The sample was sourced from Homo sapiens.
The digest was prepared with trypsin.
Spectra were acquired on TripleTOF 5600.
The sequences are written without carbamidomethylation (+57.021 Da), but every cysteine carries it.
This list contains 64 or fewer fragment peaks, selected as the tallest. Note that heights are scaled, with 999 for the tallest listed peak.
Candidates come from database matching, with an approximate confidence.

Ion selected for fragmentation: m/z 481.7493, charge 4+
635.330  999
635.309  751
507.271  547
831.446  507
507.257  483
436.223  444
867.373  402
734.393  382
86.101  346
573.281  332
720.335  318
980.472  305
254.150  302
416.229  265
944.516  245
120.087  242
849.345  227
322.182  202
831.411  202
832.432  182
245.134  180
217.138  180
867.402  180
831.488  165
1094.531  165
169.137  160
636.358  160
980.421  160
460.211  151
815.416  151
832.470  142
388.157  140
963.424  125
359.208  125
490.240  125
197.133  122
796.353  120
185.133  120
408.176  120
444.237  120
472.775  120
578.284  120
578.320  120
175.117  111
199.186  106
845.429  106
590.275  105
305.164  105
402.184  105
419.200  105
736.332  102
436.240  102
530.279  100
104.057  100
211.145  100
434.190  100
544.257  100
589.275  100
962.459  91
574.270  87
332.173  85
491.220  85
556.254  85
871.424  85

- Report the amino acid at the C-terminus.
  R, arginine.

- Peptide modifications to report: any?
  Yes, namely oxidation on M3.

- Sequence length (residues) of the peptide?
  17 residues.

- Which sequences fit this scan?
  LAM[Oxidation]QEFMILPVGAANFR - 90% or LAMQEFM[Oxidation]ILPVGAANFR - 10%

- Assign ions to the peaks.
  175.12: y1
211.15: LP internal
217.14: MI-CO internal
245.13: MI internal
254.15: PVG internal
305.16: y2-NH3
322.18: y2
416.23: y8 2+
419.20: y3-NH3
436.22: y3
472.78: y9 2+
490.24: y4-NH3
507.27: y4
589.28: b5
635.33: y6
734.39: y7
736.33: b6
831.45: y8
867.37: b7
944.52: y9
962.46: b8-H2O
963.42: b8-NH3
980.47: b8

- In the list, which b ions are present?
  b5, b6, b7 and b8.

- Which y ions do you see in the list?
  y1, y2, y3, y4, y6, y7, y8 and y9.